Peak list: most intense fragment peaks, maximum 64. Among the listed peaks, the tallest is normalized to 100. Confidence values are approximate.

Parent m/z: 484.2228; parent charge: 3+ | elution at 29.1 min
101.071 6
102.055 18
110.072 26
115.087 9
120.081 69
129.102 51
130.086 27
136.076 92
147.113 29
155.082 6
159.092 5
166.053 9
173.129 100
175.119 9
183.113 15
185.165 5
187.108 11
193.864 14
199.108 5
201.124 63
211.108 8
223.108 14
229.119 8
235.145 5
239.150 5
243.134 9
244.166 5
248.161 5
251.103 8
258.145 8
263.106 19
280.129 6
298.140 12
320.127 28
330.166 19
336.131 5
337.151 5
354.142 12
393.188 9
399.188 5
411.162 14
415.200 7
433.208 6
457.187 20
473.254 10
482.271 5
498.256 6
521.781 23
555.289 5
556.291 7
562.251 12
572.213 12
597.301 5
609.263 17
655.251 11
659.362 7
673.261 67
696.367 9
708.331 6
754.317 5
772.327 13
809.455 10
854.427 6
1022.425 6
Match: SLEVSYVTDHGPM[Oxidation]
ID confidence: confident
Modifications: oxidation on M13
Molecular formula: C62H95N15O23S
Calculated monoisotopic mass: 1449.6446 Da
Mass error: +1.4 ppm
Intensity explained: 63%
From protein: Immunoglobulin delta heavy chain (P0DOX3)
Organism: Homo sapiens
Neutral mass: 1449.647 Da
Order not fixed by the main ion series: S1-L2, S5-Y6
Identified fragments: 173.129 is a2, 136.076 is Y immonium, 673.261 is y6, 201.124 is b2, 320.127 is y3, 110.072 is H immonium, 457.187 is y4, 330.166 is b3, 263.106 is y2, 102.055 is E immonium, 609.263 is y6-CH4SO, 183.113 is b2-H2O, 223.108 is SY-CO internal, 411.162 is TDHG internal, 772.327 is y7, 572.213 is y5, 354.142 is TDH internal, 655.251 is y6-H2O, 187.108 is VS internal, 166.053 is y1, 393.188 is y4-CH4SO, 243.134 is LE internal, 229.119 is EV internal, 211.108 is EV-H2O internal, 251.103 is SY internal, 1022.425 is y9, 498.256 is b5-H2O, 155.082 is GP internal, 708.331 is y7-CH4SO, 199.108 is y2-CH4SO, 754.317 is y7-H2O, 336.131 is TDH-H2O internal

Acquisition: The sample material stems from Homo sapiens. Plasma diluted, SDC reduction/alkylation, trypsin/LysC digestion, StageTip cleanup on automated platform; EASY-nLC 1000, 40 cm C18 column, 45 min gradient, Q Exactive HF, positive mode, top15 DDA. Sample conditions: material: blood plasma; clinical group: obesity; extract: undepleted plasma digest. Method used for fragmentation: HCD.